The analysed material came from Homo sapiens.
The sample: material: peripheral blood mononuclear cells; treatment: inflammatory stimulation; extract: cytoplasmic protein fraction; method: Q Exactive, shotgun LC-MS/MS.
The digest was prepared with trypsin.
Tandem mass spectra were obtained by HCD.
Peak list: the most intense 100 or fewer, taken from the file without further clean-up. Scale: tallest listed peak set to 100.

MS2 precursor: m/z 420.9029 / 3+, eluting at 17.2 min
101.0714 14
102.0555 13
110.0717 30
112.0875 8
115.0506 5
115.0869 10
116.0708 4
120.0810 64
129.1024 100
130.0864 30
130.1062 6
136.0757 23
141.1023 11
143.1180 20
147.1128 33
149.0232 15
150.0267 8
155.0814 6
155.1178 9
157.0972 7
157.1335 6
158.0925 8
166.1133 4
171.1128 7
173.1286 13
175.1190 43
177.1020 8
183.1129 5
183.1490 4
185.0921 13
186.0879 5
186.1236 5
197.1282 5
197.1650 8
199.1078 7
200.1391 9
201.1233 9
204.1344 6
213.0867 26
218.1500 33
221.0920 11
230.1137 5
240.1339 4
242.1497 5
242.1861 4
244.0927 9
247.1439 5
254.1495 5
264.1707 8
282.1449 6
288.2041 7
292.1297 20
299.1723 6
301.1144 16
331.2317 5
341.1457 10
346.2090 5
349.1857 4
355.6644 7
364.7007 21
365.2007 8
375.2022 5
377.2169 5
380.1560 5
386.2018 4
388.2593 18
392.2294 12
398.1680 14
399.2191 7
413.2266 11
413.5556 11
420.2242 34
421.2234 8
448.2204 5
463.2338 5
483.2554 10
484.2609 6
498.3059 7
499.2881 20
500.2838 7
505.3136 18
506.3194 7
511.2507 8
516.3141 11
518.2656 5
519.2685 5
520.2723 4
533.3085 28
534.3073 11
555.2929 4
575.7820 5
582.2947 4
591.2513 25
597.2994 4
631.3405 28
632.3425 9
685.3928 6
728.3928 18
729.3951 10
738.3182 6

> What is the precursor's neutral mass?
Taking the proton mass 1.00728 off the m/z and then multiplying by 3 gives 1259.687 Da.

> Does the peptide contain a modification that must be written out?
No, there is none to report.

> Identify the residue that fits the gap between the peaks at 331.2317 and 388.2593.
Subtraction gives 57.0276, which matches the residue mass of glycine (G) (57.0215).

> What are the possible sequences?
KYGALPDQGIAK 99%

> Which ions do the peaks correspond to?
129.1024 = y1-H2O, 147.1128 = y1, 218.1500 = y2, 130.0864 = y1-NH3, 533.3085 = b5, 631.3405 = y6, 136.0757 = imm Y, 364.7007 = y7(2+), 499.2881 = y5-NH3, 292.1297 = internal YGA, 728.3928 = y7, 505.3136 = a5, 388.2593 = y4, 301.1144 = internal DQG, 398.1680 = internal PDQG, 101.0714 = imm Q, 534.3073 = b5 13C, 516.3141 = y5, 341.1457 = internal PDQ, 729.3951 = y7 13C, 200.1391 = y2-H2O, 201.1233 = y2-NH3, 632.3425 = y6 13C, 365.2007 = y7(2+) 13C, 511.2507 = internal PDQGI, 264.1707 = a2, 506.3194 = a5 13C, 299.1723 = internal QGI, 130.1062 = y1-H2O 13C, 242.1497 = internal GAL, 331.2317 = y3, 349.1857 = b3

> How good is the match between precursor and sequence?
Compared with the calculated m/z (420.9031), the error amounts to -0.4 ppm.

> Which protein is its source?
Immunoglobulin-binding protein 1 (IGBP1, P78318), residues 276 to 287.

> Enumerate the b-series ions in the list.
b3 and b5.